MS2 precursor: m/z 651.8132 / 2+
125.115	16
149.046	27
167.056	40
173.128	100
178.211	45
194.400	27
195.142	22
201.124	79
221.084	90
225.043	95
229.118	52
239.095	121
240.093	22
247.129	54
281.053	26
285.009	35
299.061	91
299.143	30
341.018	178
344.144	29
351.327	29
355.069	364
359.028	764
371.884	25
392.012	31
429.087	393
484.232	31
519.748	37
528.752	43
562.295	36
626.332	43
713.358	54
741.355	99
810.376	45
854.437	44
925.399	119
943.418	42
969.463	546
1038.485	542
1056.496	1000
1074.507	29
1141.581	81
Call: IDDVRSPADSID - 90%
Modified residues: none
Molecular formula: C53H87N15O23
Explained intensity: 44%
Cleavages seen: 5 of 11
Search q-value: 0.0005
Protein match: T-complex protein 1 subunit epsilon (LOC113504153, A0A7E5WP28)
Neutral mass: 1301.612 Da
Peak identities: 201.12 a(2) | 229.12 b(2) | 247.13 y(2) | 344.14 b(3) | 519.75 b(10)-H2O^2 | 528.75 b(10)^2 | 854.44 b(8) | 969.46 b(9) | 1038.49 b(10)-H2O | 1056.50 b(10) | 1074.51 y(10)

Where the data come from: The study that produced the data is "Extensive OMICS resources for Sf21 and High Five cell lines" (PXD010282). The study's record names Spodoptera frugiperda and Trichoplusia ni. Recorded for this sample: strain: High Five; material: cells; extract: tryptic peptides, high pH reversed-phase prefractionated; method: MaxQuant Andromeda peak list, HCD FTMS. Enzyme: trypsin. The software merged each recognised isotope cluster into one peak at charge 1.